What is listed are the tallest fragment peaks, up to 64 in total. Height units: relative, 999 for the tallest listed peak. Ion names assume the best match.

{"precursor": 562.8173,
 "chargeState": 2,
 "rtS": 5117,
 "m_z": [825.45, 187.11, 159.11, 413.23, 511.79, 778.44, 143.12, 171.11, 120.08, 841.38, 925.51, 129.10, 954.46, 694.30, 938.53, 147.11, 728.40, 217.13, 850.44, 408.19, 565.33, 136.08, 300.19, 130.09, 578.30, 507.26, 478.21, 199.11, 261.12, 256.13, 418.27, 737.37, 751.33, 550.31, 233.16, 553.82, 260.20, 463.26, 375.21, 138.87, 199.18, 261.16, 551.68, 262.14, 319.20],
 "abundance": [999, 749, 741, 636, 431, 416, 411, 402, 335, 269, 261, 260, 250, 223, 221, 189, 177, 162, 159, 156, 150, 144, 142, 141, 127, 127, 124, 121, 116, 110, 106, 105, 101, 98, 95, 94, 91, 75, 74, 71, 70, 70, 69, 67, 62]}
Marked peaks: 147.11 y1 +K; 319.20 y3 +AT; 418.27 y4 +V; 565.33 y5 +F; 728.40 y6 +Y; 825.45 y7 +P; 413.23 y7^2; 938.53 y8 +L; 187.11 b2 +SV; 300.19 b3 +L; 129.10 y1-18; 130.09 y1-17; 159.11 a2; 553.82 precursor-18^2; 143.12 int VA-28; 171.11 int VA; 261.12 int PY; 408.19 int PYF; 507.26 int PYFV; 578.30 int PYFVA; 120.08 immonium F; 136.08 immonium Y
Candidates:
- SVLPYFVATK (prob. 99%)
Molecular formula: C55H85N11O14
Mass error: -6.8 ppm
Intensity explained: 65%
Bond coverage: 7 of 9
Specificity: one end was not made by the enzyme
Residues the ladder does not order: S1-V2, A8-T9

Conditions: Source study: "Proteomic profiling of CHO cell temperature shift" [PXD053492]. Source species: Cricetulus griseus. Sample conditions: strain: CHO-K1 (monoclonal antibody producing); material: cells; medium: SFM-II; treatment: temperature shift to 31 °C. Proteins were proteolysed with trypsin. Spectra were recorded on Orbitrap Eclipse using HCD fragmentation.